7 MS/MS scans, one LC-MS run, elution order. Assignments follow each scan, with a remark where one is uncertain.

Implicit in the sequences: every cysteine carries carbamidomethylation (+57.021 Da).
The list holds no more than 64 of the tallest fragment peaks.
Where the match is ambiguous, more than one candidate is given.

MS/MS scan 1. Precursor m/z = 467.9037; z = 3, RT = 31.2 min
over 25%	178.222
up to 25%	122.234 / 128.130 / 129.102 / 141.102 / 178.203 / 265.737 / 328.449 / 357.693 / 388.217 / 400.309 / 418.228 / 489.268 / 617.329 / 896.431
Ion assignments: 388.217 [y4], 489.268 [y5], 617.329 [y7], 357.693 [y8^2], 129.102 [y1-H2O]
Call: AK(+114.04)GSETPGATPGSK, probability 90%
Precursor mass error: -0.2 ppm
Cleavages seen: 4 of 13

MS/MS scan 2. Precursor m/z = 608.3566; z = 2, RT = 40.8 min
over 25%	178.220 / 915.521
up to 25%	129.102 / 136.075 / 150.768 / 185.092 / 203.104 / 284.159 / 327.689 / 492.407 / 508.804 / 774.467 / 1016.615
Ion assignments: 774.467 [y8], 1016.615 [y9], 508.804 [y9^2], 129.102 [y1-H2O]
Call: AQK(+114.04)AVASLSVK, probability 60%

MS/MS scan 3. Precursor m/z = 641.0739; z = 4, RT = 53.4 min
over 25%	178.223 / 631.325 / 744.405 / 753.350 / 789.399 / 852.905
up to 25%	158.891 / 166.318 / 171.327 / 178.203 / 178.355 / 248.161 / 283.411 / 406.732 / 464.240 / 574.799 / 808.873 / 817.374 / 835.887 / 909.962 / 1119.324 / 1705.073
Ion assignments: 248.161 [y2], 464.240 [y4], 789.399 [y7], 753.350 [y13^2], 817.374 [y14^2], 852.905 [y15^2], 631.325 [b4], 744.405 [b5], 808.873 [y14-NH3^2]
Call: K(+114.04)PYQLIAQDNETEKPIDSETK, probability 90%
Precursor mass error: +0.3 ppm
Cleavages seen: 8 of 20

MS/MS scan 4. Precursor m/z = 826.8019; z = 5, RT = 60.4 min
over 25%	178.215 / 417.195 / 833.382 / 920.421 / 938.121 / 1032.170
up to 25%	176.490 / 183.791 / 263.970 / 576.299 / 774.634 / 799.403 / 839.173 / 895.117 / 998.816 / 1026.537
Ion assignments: 576.299 [y6], 833.382 [y8], 417.195 [y8^2], 920.421 [y9], 799.403 [b13^2], 895.117 [b24^3], 938.121 [b25^3]
Call: SPAIK(+114.04)YRPENTPEPVSTSVSHYGAEPTTVSPCPSSSAK, probability 60%

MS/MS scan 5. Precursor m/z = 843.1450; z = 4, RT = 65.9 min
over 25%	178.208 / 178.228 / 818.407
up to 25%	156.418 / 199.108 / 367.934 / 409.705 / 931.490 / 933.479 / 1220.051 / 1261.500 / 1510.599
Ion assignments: 818.407 [y7], 409.705 [y7^2], 931.490 [y8], 1220.051 [b21^2], 199.108 [int PT]
Call: ESVVFHAYGGSMEDEKEDSK(+114.04)VIPTECAIK, probability 30% or ESVVFHAYGGSMEDEK(+114.04)EDSKVIPTECAIK, probability 30%
The site of the modification is ambiguous.

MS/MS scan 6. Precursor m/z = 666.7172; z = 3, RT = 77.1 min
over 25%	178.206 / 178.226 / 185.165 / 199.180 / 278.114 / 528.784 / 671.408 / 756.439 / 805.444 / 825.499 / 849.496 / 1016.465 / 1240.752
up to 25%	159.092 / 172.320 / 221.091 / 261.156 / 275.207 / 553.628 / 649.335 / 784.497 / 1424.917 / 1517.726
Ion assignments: 261.156 [y2], 671.408 [y6], 784.497 [y7], 1240.752 [y10], 825.499 [y14^2], 221.091 [b2], 278.114 [b3]
Call: YGGAPQALTLK(+114.04)LPVTINK, probability 90%
Precursor mass error: -0.6 ppm
Cleavages seen: 7 of 17

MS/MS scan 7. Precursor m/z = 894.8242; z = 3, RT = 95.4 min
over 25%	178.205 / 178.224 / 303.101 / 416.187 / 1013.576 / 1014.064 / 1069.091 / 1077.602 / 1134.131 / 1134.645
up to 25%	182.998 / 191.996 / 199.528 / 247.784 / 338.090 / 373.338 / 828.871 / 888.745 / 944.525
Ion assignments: 1013.576 [y17^2], 1077.602 [y18^2], 1134.131 [y19^2], 303.101 [b2], 416.187 [b3], 1069.091 [y18-NH3^2]
Call: (+42.01)-MELIQDTSRPPLEYVKGVPLIK(+114.04), probability 40% or (+42.01)-MELIQDTSRPPLEYVK(+114.04)GVPLIK, probability 20%
The site of the modification is ambiguous.

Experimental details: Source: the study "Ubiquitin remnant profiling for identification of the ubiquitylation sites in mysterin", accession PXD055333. Species sampled: Homo sapiens. Conditions of this sample: strain: HEK293T; material: cells; genotype: mysterin RING finger mutant (H4014N) overexpression; extract: K-ε-GG ubiquitin remnant peptide enrichment. Digestion: trypsin. Spectra were acquired by HCD fragmentation; the instrument was Orbitrap Fusion Lumos.